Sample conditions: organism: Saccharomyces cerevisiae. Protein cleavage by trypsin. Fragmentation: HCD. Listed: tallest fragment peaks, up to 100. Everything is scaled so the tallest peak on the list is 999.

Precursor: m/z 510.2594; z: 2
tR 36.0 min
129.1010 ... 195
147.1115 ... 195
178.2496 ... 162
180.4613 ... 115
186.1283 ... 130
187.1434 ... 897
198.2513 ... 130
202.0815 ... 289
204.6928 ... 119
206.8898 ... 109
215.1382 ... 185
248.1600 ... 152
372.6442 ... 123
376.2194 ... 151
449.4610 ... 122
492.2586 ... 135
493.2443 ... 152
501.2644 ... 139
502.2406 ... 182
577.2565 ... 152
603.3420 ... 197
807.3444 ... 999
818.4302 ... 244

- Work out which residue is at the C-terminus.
  K = lysine.

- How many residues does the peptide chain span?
  Number of residues: 9.

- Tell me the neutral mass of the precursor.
  In daltons, 1018.504, from (m/z − 1.00728) × 2.

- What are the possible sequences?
  SNTNNLQTK (0.99)

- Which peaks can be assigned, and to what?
  129.1010 y1-H2O
147.1115 y1
202.0815 b2
248.1600 y2
376.2194 y3
603.3420 y5
818.4302 y7

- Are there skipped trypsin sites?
  The peptide contains none.